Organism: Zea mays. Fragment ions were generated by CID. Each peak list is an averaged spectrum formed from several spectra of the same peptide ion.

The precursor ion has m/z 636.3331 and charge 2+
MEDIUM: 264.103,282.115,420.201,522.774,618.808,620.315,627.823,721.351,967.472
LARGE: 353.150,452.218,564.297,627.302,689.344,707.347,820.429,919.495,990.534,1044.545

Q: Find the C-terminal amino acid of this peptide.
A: K (lysine).

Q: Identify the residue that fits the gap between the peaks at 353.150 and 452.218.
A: The spacing comes out at 99.068. That corresponds to valine (V), residue mass 99.068.

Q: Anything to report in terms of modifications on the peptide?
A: No modifications to list.

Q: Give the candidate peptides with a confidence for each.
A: GSHAVLSSLDASK (near certain)

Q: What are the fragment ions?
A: 420.20 [y4]; 620.32 [y6]; 707.35 [y7]; 820.43 [y8]; 919.50 [y9]; 990.53 [y10]; 564.30 [y11++]; 282.12 [b3]; 353.15 [b4]; 452.22 [b5]; 967.47 [b10]; 689.34 [y7-H2O]; 264.10 [b3-H2O]; 721.35 [b8-H2O]

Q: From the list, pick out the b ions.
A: b3, b4, b5 and b10.

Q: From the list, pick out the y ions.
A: y4, y6, y7, y8, y9, y10 and y11.